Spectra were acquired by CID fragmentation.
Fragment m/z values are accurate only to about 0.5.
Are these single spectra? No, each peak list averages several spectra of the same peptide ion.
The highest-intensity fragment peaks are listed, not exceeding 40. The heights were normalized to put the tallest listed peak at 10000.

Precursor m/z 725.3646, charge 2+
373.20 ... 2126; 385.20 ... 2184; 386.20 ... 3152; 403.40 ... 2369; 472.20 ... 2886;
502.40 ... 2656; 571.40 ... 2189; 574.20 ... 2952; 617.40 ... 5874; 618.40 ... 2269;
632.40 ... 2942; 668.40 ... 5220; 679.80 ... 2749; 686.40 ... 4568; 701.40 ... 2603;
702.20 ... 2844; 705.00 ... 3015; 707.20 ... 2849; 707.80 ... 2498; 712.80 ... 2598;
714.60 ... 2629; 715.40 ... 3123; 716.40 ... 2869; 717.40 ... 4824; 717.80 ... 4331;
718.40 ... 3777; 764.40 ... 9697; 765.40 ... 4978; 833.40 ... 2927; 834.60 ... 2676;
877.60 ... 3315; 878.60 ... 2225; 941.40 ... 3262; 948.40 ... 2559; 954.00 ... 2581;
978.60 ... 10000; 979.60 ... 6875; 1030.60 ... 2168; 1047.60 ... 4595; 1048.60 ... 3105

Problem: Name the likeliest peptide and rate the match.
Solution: DAEGVTLFDVQQK, 99%

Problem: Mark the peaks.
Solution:
y3 +QQK: 403.40
y4 +V: 502.40
y5 +D: 617.40
y6 +F: 764.40
y7 +L: 877.60
y8 +T: 978.60
y11++ +EGV: 632.40
b4: 373.20
b5 +V: 472.20
b7 +TL: 686.40
b8 +F: 833.40
b9 +D: 948.40
b10 +V: 1047.60
y3-H2O: 385.20
y5 13C: 618.40
y6 13C: 765.40
y7 13C: 878.60
y8 13C: 979.60
b10 13C: 1048.60

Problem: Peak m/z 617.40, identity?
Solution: That peak, m/z 617.40, is y5: the last 5 residues (DVQQK), charge 1+.

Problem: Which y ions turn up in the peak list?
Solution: y3, y4, y5, y6, y7, y8 and y11.

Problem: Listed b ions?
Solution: b4, b5, b7, b8, b9 and b10.